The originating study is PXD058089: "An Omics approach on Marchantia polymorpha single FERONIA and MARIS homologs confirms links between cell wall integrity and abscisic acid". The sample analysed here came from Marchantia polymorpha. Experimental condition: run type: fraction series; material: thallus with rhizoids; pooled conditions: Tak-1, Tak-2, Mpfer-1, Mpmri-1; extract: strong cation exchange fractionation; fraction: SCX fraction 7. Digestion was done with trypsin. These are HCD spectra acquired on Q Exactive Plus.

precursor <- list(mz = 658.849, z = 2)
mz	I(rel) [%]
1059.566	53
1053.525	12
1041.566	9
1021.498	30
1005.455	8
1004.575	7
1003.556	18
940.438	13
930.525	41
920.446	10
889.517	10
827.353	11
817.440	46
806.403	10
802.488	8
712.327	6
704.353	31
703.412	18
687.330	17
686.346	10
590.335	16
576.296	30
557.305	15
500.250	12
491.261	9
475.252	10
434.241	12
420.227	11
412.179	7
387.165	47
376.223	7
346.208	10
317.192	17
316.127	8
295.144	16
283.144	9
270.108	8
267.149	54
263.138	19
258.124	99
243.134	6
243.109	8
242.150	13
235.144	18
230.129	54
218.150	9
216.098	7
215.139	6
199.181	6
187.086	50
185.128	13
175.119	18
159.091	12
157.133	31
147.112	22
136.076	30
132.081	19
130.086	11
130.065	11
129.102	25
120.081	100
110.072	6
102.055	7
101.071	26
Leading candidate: AWELLQTEQAK (near certain)
PTMs: none | Molecular formula: C59H93N15O19 | Monoisotopic mass: 1315.6772 Da | Bond coverage: 9 of 10 | Measured neutral mass: 1315.683 Da | Residues whose order the peaks leave open: A1-W2
Marked peaks:
| m/z | ion |
|---|---|
| 101.07 | Imm-Q |
| 102.06 | Imm-E |
| 129.10 | y1-H2O+ |
| 130.09 | y1-NH3+ |
| 147.11 | y1+ |
| 159.09 | Imm-W |
| 215.14 | int(EL-CO) |
| 218.15 | y2+ |
| 230.13 | a2+ |
| 242.15 | int(LQ) |
| 243.13 | int(EL) |
| 258.12 | b2+ |
| 316.13 | int(WE) |
| 346.21 | y3+ |
| 387.17 | b3+ |
| 475.25 | y4+ |
| 500.25 | b4+ |
| 576.30 | y5+ |
| 686.35 | y6-H2O+ |
| 687.33 | y6-NH3+ |
| 704.35 | y6+ |
| 817.44 | y7+ |
| 930.53 | y8+ |
| 1041.57 | y9-H2O+ |
| 1059.57 | y9+ |